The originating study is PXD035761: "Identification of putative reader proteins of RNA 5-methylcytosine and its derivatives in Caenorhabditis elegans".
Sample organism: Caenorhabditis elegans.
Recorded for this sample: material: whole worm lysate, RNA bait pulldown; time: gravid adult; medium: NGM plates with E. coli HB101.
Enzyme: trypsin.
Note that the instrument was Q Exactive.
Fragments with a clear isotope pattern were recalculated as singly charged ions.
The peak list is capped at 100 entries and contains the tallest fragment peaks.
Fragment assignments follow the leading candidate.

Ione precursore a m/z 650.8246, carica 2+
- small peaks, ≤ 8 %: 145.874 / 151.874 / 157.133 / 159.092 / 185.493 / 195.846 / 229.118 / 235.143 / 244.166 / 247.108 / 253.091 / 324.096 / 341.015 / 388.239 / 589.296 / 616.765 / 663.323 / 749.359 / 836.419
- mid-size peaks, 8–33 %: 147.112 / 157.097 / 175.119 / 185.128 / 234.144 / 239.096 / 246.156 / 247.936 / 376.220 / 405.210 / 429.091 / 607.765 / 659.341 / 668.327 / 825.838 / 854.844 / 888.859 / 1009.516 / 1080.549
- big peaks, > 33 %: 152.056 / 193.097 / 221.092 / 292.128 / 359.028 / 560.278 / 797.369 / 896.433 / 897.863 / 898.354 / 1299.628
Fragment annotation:
y1 147.112
int AL-CO 157.133
int AL 185.128
a2 193.097
b2 221.092
int VE 229.118
b3 292.128
y3 376.220
b4 405.210
y5 668.327
y6 797.369
y7 896.433
y8 1009.516
y9 1080.549
Top hit: GYALVEYETQK 99%
Mods: none
Formula: C59H89N13O20
Monoisotopic mass: 1299.6347 Da
Matched intensity: 44%
Bonds covered: 7 of 10
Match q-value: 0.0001
From protein: RNA-binding protein rnp-4 (rnp-4, Q21832)
Position in protein: 97-107
Residues whose order the peaks leave open: G1-Y2, Y7-E8, T9-Q10